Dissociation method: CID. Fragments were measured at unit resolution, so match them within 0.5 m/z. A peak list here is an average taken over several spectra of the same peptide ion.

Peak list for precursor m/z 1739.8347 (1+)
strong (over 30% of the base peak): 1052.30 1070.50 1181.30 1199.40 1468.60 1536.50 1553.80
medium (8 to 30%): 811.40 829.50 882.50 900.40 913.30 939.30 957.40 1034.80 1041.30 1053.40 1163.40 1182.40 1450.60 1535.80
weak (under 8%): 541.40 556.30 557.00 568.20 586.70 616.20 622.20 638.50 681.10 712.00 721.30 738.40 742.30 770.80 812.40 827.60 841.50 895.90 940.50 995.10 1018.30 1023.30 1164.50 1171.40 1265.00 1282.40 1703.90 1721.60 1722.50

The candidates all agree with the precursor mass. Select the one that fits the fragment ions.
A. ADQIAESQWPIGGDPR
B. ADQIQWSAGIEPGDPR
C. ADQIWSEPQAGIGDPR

ADQIQWSAGIEPGDPR (B).

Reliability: very high, 99%
Explained peaks: 811.40: b7-H2O; 812.40: b7-H2O isotope; 829.50: b7; 882.50: b8-H2O; 900.40: b8; 939.30: b9-H2O; 957.40: b9; 1052.30: b10-H2O; 1053.40: b10-H2O isotope; 1070.50: b10; 1199.40: b11; 1450.60: b14-H2O; 1468.60: b14; 1535.80: y14-H2O; 1553.80: y14